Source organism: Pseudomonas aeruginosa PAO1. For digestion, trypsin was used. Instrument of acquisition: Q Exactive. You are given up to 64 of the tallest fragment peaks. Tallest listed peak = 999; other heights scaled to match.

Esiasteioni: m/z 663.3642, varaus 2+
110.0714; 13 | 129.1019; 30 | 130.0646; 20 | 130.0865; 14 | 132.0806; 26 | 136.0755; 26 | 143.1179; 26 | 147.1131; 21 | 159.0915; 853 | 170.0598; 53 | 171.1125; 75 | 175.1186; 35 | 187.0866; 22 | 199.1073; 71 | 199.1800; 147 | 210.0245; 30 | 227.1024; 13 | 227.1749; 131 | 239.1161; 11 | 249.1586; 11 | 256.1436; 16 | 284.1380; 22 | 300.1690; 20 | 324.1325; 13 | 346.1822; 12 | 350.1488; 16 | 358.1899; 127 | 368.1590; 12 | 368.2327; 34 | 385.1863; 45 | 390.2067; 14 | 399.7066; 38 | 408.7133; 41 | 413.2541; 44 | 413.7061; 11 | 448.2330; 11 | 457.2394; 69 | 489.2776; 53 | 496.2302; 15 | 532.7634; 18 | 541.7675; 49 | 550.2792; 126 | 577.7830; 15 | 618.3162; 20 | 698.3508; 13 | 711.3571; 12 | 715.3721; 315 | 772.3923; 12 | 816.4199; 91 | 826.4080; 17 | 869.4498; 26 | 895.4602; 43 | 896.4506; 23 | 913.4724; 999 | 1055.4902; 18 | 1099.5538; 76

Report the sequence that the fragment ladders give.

From precursor m/z 663.3642 and charge 2+, the neutral mass comes to 1324.714 Da.

y fragments, read from the C-terminus, starting with one water and one proton (19.018):
y1 175.1186: +156.1008 = R
y3 390.2067: +215.0881 = a mass that would fit N + T, or Q + S
y4 489.2776: +99.0709 = V
y5 618.3162: +129.0386 = E
y6 715.3721: +97.0559 = P
y7 816.4199: +101.0478 = T
y8 913.4724: +97.0525 = P
y9 1099.5538: +186.0814 = W
Last y ion to whole peptide (MH+): 226.17 = maybe L/I + L/I

b series, read from the N-terminus, beginning at a proton (1.007):
b2 227.1749: +226.1676 = maybe L/I + L/I
b3 413.2541: +186.0792 = W

Reading, N- to C-terminus: [226.1676 Da]WPTPEV[215.0881 Da]R (unresolved stretches are given as masses).

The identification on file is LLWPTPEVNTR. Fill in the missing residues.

LL accounts for the 226.1676 gap (calc. 226.168).
NT accounts for the 215.0881 gap (calc. 215.091).
The whole peptide comes to 1324.714 Da, against 1324.714 measured.

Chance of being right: 99%
Assignments: imm(W) at 159.0915, int. PT-CO at 171.1125, y1 at 175.1186, int. PT at 199.1073, a2 at 199.1800, int. PE at 227.1024, b2 at 227.1749, int. WP-CO at 256.1436, int. WP at 284.1380, int. LW at 300.1690, y6^2 at 358.1899, int. WPT at 385.1863, y3 at 390.2067, y7-H2O^2 at 399.7066, y7^2 at 408.7133, b3 at 413.2541, y8-H2O^2 at 448.2330, y8^2 at 457.2394, y4 at 489.2776, y9-NH3^2 at 541.7675, y9^2 at 550.2792, y5 at 618.3162, y6-NH3 at 698.3508, y6 at 715.3721, y7 at 816.4199, y8-H2O at 895.4602, y8-NH3 at 896.4506, y8 at 913.4724, y9 at 1099.5538